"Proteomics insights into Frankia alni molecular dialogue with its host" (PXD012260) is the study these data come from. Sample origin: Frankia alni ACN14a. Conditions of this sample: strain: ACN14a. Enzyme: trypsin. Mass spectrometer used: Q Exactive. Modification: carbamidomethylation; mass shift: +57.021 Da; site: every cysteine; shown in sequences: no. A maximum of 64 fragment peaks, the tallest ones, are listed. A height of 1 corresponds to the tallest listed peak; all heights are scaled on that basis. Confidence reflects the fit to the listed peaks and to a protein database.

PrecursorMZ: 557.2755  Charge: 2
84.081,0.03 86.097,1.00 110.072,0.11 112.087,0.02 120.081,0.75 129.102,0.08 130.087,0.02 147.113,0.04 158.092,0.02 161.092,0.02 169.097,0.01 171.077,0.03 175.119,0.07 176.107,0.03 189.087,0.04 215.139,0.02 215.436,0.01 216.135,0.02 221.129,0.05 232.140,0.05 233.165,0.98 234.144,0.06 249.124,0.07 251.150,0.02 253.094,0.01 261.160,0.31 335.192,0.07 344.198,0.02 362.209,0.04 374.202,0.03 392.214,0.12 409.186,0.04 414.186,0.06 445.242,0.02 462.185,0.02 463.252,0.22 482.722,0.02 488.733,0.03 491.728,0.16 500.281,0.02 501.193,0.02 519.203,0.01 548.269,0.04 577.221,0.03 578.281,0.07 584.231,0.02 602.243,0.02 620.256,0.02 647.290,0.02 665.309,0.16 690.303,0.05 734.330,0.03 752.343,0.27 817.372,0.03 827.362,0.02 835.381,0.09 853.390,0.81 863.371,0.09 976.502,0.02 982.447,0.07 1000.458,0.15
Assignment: IFTSSDAGTSK
Confidence in the match: 0.99
Next best: none
PTMs: none; Theoretical neutral mass: 1112.5350 Da; Precursor mass error: +1.3 ppm; Intensity explained: 87%; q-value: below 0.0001; Source protein: Uncharacterized protein (FRAAL1240, Q0RRB9); Species: Frankia alni; Order not fixed by the main ion series: none
What each peak is: 147.113 = y1 | 234.144 = y2 | 335.192 = y3 | 392.214 = y4 | 463.252 = y5 | 578.281 = y6 | 665.309 = y7 | 752.343 = y8 | 853.390 = y9 | 1000.458 = y10 | 261.160 = b2 | 362.209 = b3 | 129.102 = y1-H2O | 130.087 = y1-NH3 | 216.135 = y2-H2O | 374.202 = y4-H2O | 445.242 = y5-H2O | 734.330 = y8-H2O | 835.381 = y9-H2O | 982.447 = y10-H2O | 491.728 = y10-H2O^2 | 344.198 = b3-H2O | 233.165 = a2 | 548.269 = precursor-H2O^2 | 161.092 = internal TS-CO | 171.077 = internal TS-H2O | 189.087 = internal TS | 221.129 = internal FT-CO | 249.124 = internal FT | 84.081 = imm(K-NH3) | 86.097 = imm(L/I) | 120.081 = imm(F)